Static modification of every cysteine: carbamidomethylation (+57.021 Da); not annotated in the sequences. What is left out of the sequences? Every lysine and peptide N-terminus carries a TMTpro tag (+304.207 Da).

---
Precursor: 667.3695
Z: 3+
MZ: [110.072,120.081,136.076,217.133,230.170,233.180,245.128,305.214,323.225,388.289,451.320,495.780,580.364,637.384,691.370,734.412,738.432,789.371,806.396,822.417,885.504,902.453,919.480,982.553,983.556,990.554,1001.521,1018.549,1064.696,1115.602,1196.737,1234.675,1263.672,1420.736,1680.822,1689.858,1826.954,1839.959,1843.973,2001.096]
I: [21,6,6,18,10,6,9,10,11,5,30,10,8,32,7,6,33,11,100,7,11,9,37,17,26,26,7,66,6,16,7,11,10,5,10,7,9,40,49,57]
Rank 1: DRDDLVPFTGEK
Match confidence: confident
Modifications: only the fixed ones
Molecular formula: C76[13C]14H144N18[15N]4O28
Calculated monoisotopic mass: 1999.0872 Da
Mass error: -0.2 ppm
Cleavages seen: 9 of 11
Protein: Tropomodulin-1 isoform X2 (TMOD1, A0A9F5JAH7)
Position in protein: 80-91
Species: Python bivittatus
Observed mass: 1999.087 Da
Residues whose order the peaks leave open: D1-D3
Fragment assignments:
m/z 120.081: imm. F
m/z 217.133: internal PF-CO
m/z 245.128: internal PF
m/z 305.214: whole tag
m/z 451.320: y1
m/z 580.364: y2
m/z 637.384: y3
m/z 691.370: b3
m/z 738.432: y4
m/z 789.371: b4-NH3
m/z 806.396: b4
m/z 885.504: y5
m/z 902.453: b5-NH3
m/z 919.480: b5
m/z 982.553: y6
m/z 990.554: a6
m/z 1001.521: b6-NH3
m/z 1018.549: b6
m/z 1115.602: b7
m/z 1420.736: b10

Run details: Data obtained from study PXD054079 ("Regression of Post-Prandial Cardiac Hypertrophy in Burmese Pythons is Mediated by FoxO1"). The specimen is from Python bivittatus. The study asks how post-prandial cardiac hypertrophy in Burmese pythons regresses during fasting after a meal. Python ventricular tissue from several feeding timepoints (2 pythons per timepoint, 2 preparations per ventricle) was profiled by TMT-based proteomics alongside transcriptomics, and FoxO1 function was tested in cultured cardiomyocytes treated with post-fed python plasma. The sample: material: heart ventricle tissue; mixed: pooled feeding timepoints (TMT multiplex). The proteins underwent trypsin digestion. The data come from Q Exactive HF-X. Note that fragments of known charge are reported as if singly charged.